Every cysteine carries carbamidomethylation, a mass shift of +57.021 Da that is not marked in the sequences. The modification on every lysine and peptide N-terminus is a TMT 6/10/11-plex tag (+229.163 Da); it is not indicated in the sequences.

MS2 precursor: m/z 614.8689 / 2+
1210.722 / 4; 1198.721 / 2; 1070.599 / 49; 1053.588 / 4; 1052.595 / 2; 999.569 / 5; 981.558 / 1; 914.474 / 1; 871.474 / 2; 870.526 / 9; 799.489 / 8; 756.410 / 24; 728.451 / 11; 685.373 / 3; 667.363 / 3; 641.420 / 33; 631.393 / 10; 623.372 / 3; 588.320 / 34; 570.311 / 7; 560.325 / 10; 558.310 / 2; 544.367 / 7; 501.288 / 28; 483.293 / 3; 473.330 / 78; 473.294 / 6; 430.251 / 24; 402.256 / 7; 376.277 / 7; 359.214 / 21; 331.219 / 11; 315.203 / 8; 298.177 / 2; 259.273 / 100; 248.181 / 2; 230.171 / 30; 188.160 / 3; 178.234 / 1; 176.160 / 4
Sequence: EAASPAPK
Confidence: 99%
Modified residues: only the fixed ones; Formula: C49[13C]8H95N11[15N]2O16; Mass error: +0.3 ppm; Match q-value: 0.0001
Fragment assignments:
  230.171 whole tag
  331.219 a1
  359.214 b1
  376.277 y1
  402.256 a2
  430.251 b2
  473.294 a3
  473.330 y2
  501.288 b3
  544.367 y3
  560.325 a4
  570.311 b4-18
  588.320 b4
  641.420 y4
  667.363 b5-18
  685.373 b5
  728.451 y5
  756.410 b6
  799.489 y6
  870.526 y7

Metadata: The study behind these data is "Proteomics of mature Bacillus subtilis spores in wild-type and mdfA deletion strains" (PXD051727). The biological material was derived from Bacillus subtilis PY79. The digesting enzyme was trypsin. The spectra were recorded on Orbitrap Fusion.